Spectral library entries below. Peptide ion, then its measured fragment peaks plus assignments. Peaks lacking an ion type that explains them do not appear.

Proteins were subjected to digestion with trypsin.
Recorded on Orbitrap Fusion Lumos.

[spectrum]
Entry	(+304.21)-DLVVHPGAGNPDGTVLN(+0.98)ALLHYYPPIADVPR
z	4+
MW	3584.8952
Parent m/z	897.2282
864.4927:100 "y8"
731.4603:58 "b4"
632.3912:44 "b3"
1027.5500:43 "y9"
110.0710:40 "immonium H"
1190.6179:38 "y10"
371.2390:34 "y3"
1017.0369:32 "b18²⁺"
1328.6776:28 "y11 isotope"
1327.6858:26 "y11"
538.3102:25 "b8-H2O²⁺"
867.4589:24 "b15²⁺"
632.8529:23 "b10²⁺"
1075.6163:20 "b8-H2O"
868.5324:16 "b5"
533.3232:14 "b2"
434.7611:13 "b5²⁺"
1073.5784:12 "b19²⁺"
981.5096:11 "b17²⁺"
494.2592:10 "internal PPIAD"
420.2399:9 "b1"
ID confidence: 95%

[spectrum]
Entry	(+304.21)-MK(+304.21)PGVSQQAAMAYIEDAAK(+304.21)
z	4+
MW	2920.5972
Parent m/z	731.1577
803.9655:100 "b10²⁺"
451.3203:75 "y1"
905.0036:53 "b12²⁺"
434.7831:50 "b2²⁺"
522.3557:45 "y2"
869.4840:37 "b11²⁺"
668.9006:35 "b7²⁺"
768.4456:33 "b9²⁺"
136.0756:32 "immonium Y"
561.3510:28 "b5²⁺"
708.4174:26 "y4"
593.3928:25 "y3"
837.4568:21 "y5"
305.2137:15 "tag ion"
986.5227:11 "b13²⁺"
604.8713:11 "b6²⁺"
358.1587:7 "internal IED"
ID confidence: 99%

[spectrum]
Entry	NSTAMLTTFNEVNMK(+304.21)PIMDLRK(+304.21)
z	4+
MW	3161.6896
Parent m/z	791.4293
360.7549:100 "y3²⁺"
849.1390:74 "y16³⁺"
356.1551:49 "b4-H2O"
815.4567:43 "y15³⁺"
285.1183:43 "b3-H2O"
1176.7089:38 "y7"
886.8337:37 "y17³⁺"
720.5020:34 "y3"
781.7747:33 "y14³⁺"
588.8560:31 "y7²⁺"
202.0815:30 "b2"
732.7520:29 "y13³⁺"
451.3185:27 "y1"
927.5477:23 "y10²⁺"
977.0824:21 "y11²⁺"
374.1653:19 "b4"
930.5148:18 "y18³⁺"
1098.6276:16 "y13²⁺"
305.2141:14 "tag ion"
694.7374:14 "y12³⁺"
651.7231:14 "y11³⁺"
174.0867:13 "a2"
954.1953:12 "y19³⁺"
618.7004:11 "y10³⁺"
1172.1552:10 "y14²⁺"
391.1604:9 "internal FNE"
1041.6036:9 "y12²⁺"
357.1393:8 "b4-NH3"
303.1292:8 "b3"
1222.6825:8 "y15²⁺"
505.2058:8 "b5"
678.3893:7 "internal NMK(+304.21)"
173.0917:6 "internal TA"
1273.2042:6 "y16²⁺"
ID confidence: 99%

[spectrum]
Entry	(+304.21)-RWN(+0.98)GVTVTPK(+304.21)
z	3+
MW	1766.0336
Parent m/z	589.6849
381.7140:100 "b3²⁺"
548.3721:45 "y2"
762.4210:17 "b3"
1005.6266:12 "y7"
451.3195:12 "y1"
649.4196:11 "y3"
274.6896:9 "y2²⁺"
610.3404:8 "b8²⁺"
1219.6716:7 "b8"
510.2824:6 "b6²⁺"
1191.6796:5 "a8"
559.8165:4 "b7²⁺"
745.3982:3 "b3-NH3"
1090.6312:3 "a7"
1019.5606:3 "b6"
231.1613:3 "b1²⁺"
601.3373:3 "b8-H2O²⁺"
748.4892:3 "y4"
1118.6326:2 "b7"
1201.6649:2 "b8-H2O"
305.2143:2 "tag ion"
410.2249:2 "b4²⁺"
1001.5540:2 "b6-H2O"
901.4865:2 "b5-NH3"
461.3142:2 "b1"
802.4155:2 "b4-NH3"
459.7592:2 "b5²⁺"
1002.5293:2 "b6-NH3"
201.1228:2 "internal VT"
849.5362:1 "y5"
ID confidence: 99%